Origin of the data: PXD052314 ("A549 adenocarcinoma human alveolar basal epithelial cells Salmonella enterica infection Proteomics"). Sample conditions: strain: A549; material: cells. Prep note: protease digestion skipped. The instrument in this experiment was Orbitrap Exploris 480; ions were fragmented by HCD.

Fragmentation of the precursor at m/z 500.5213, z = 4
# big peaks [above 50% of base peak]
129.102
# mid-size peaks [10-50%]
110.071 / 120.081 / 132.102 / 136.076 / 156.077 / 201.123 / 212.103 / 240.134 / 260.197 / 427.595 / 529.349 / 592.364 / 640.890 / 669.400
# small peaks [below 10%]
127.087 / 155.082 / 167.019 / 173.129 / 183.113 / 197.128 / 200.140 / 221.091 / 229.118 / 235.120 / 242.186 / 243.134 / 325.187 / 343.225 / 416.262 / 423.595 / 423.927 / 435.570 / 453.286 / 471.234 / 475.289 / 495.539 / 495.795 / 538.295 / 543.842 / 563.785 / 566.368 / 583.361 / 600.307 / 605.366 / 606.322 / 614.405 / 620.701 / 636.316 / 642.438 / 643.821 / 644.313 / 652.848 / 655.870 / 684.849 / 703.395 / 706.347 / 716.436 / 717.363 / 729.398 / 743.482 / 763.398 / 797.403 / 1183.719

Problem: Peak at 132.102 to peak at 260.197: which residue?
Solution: The two peaks differ by 128.095; this matches lysine (K), residue mass 128.095.

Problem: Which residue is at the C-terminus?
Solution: Leucine or isoleucine, L/I.

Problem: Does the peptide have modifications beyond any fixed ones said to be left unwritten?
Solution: No, none.

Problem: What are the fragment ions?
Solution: 132.102: y1 | 260.197: y2 | 475.289: y4 | 703.395: y6 | 600.307: y11^2+ | 643.821: y12^2+ | 717.363: y13^2+ | 212.103: b2 | 325.187: b3 | 453.286: b4 | 566.368: b5 | 706.347: b13^2+ | 471.234: b13^3+ | 242.186: y2-18 | 797.403: b15-18^2+ | 110.071: immonium H | 120.081: immonium F

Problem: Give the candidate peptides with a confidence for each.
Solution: {"PNIKIFSGSSHQDLSQKI": "99%"}

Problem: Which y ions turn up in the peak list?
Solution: y1, y2, y4, y6, y11, y12 and y13.

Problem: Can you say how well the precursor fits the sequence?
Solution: A theoretical m/z of 500.5206 puts the error at +1.3 ppm.

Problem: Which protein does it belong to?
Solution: Ribose-phosphate pyrophosphokinase 1 (PRPS1, P60891, Homo sapiens), residues 2 to 19 (not unique: other genes encoding it, 1).